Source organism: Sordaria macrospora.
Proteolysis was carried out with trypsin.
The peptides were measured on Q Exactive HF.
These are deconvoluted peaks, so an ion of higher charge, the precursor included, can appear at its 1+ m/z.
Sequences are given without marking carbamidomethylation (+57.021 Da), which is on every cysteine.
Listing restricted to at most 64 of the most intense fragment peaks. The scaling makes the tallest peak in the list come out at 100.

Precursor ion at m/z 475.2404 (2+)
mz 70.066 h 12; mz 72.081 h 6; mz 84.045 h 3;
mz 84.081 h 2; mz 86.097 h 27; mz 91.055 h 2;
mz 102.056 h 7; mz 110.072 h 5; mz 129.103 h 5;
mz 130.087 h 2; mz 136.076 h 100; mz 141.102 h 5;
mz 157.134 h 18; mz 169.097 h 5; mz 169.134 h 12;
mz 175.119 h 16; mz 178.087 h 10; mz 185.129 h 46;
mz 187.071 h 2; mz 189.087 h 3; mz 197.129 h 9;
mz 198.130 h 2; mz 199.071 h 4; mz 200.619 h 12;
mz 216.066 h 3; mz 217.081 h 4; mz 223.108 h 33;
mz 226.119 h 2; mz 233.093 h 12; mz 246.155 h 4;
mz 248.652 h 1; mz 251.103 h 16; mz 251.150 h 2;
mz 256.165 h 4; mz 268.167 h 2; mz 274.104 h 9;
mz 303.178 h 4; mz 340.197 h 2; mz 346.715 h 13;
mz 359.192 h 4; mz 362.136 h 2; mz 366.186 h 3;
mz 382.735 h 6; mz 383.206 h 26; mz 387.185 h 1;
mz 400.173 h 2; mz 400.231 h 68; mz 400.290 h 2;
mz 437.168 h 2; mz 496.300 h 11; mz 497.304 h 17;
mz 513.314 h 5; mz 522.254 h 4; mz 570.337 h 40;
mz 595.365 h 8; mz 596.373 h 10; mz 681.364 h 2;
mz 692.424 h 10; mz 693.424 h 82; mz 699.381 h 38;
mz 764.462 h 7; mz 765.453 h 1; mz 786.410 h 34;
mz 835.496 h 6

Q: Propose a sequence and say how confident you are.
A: YSEGLPGAR
ID confidence: 0.99

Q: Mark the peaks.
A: 175.12 (y1) | 246.16 (y2) | 303.18 (y3) | 400.23 (y4) | 200.62 (y4++) | 513.31 (y5) | 570.34 (y6) | 699.38 (y7) | 786.41 (y8) | 251.10 (b2) | 437.17 (b4) | 383.21 (y4-NH3) | 681.36 (y7-H2O) | 233.09 (b2-H2O) | 362.14 (b3-H2O) | 223.11 (a2) | 187.07 (EG internal) | 189.09 (SE-CO internal) | 199.07 (SE-H2O internal) | 217.08 (SE internal) | 226.12 (PGA internal) | 268.17 (GLP internal) | 274.10 (SEG internal) | 387.19 (SEGL internal) | 70.07 (Imm-P) | 84.05 (Imm-E-H2O) | 86.10 (Imm-L/I) | 102.06 (Imm-E) | 136.08 (Imm-Y)

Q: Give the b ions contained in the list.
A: b2 and b4.

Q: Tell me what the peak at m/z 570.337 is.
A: m/z: 570.337 | Ion: y6 | Description: the last 6 residues (GLPGAR), charge 1+

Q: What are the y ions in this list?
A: y1, y2, y3, y4, y5, y6, y7 and y8.

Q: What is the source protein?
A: Serine hydroxymethyltransferase (SMACR_03713, A0A8S9A4H1), residues 145 to 153.